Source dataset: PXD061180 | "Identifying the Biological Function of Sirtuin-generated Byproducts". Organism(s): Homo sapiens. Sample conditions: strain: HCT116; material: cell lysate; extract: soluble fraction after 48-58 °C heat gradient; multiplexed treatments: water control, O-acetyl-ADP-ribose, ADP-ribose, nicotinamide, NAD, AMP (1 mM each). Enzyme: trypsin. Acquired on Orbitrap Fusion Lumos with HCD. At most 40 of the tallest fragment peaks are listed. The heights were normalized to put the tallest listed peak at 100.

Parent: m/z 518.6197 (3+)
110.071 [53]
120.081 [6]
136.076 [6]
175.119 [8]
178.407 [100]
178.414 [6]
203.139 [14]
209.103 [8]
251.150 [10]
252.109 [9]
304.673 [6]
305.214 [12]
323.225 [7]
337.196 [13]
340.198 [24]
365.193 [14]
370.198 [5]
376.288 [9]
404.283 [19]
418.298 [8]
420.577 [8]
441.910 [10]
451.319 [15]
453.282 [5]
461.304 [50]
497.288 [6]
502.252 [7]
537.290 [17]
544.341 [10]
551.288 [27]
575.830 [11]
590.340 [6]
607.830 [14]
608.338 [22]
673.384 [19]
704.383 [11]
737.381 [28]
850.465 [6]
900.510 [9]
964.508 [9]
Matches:
- [TMTpro]-VGM[Oxidation]EINHLHAL - 99%
Modifications: a TMTpro tag on the N-terminus and oxidation on M3
Theoretical neutral mass: 1552.8356 Da
Mass error: +1.0 ppm
Share of listed intensity explained: 64%
Bonds covered: 9 of 10
Protein match: SEC23-interacting protein (SEC23IP, Q9Y6Y8)
Residues: 555-565
Neutral mass: 1552.837 Da
Cleavage: one end was not made by the enzyme
Residues the ladder does not order: A10-L11
Peaks accounted for: 110.071 -> imm(H) | 203.139 -> y2 | 209.103 -> internal HA | 251.150 -> internal HL | 252.109 -> internal NH | 305.214 -> cleaved tag | 340.198 -> y3 | 365.193 -> internal INH | 376.288 -> a1 | 404.283 -> b1 | 453.282 -> y4 | 461.304 -> b2 | 497.288 -> prec-CH4SO^3+ | 502.252 -> internal NHLH | 544.341 -> b3-CH4SO | 551.288 -> b7^2+ | 590.340 -> y5 | 607.830 -> b8^2+ | 608.338 -> b3 | 673.384 -> b4-CH4SO | 704.383 -> y6 | 737.381 -> b4 | 850.465 -> b5 | 900.510 -> b6-CH4SO | 964.508 -> b6